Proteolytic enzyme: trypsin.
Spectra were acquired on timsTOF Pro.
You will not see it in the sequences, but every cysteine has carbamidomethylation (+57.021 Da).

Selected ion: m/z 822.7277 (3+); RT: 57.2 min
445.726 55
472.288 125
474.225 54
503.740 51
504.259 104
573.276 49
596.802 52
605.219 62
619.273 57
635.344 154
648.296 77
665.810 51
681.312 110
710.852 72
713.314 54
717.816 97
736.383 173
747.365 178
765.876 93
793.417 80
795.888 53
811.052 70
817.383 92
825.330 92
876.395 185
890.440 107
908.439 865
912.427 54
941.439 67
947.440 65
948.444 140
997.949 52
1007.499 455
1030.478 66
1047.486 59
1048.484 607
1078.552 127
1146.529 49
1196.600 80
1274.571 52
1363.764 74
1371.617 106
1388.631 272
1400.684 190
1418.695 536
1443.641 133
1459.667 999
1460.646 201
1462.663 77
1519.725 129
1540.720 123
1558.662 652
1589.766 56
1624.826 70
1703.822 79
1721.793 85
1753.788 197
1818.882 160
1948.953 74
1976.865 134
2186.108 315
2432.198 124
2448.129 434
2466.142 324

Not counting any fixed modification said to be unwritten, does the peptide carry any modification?
Yes, it has deamidation on N16.

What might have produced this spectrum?
KDGEAFVEATPENAVN(+0.98)GTYPLSR, 99%

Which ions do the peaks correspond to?
472.29 → y4
635.34 → y5
793.42 → y7
908.44 → y8
1007.50 → y9
504.26 → y9^2
1078.55 → y10
596.80 → y11^2
1418.70 → y13
1519.73 → y14
795.89 → y15^2
1818.88 → y17
648.30 → b6
747.37 → b7
876.40 → b8
947.44 → b9
474.23 → b9^2
1048.48 → b10
573.28 → b11^2
1274.57 → b12
1388.63 → b13
1459.67 → b14
997.95 → b19^2
1146.53 → b22^2
890.44 → y8-H2O
445.73 → y8-H2O^2
1400.68 → y13-H2O
1948.95 → y18-NH3
1030.48 → b10-H2O
1371.62 → b13-NH3
1540.72 → b15-H2O
1976.87 → b19-H2O